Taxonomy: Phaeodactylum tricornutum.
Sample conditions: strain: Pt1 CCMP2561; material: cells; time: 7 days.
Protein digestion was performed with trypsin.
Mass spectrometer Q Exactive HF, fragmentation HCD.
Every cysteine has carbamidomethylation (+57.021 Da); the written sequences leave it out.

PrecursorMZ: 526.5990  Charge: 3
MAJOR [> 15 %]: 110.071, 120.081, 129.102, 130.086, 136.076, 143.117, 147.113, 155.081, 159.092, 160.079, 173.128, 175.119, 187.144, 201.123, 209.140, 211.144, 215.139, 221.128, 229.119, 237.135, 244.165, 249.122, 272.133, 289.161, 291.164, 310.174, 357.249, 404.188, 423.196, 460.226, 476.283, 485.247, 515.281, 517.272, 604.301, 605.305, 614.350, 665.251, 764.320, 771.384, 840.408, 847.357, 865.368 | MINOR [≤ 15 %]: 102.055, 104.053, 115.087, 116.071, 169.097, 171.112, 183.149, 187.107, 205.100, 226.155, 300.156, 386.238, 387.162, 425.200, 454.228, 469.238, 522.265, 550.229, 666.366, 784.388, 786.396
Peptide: DDRYDVTVVEAAPK (0.99)
Modifications: none
Chemical formula: C68H108N18O25
Backbone bonds with an ion: 10 of 13
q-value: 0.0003
Protein: Pds-like3, phytoene desaturase-like protein (PHATRDRAFT_15806, B7GA36)
Neutral mass: 1576.775 Da
Order not shown by the fragments: D1-R3
Labelled peaks: y1 (147.113) | y2 (244.165) | y4 (386.238) | y5 (515.281) | y6 (614.350) | b3 (387.162) | b4 (550.229) | b5 (665.251) | b6 (764.320) | b7 (865.368) | y1-18 (129.102) | y1-17 (130.086) | y2-18 (226.155) | b7-18 (847.357) | internal-VEA (300.156) | imm(E) (102.055) | imm(Y) (136.076)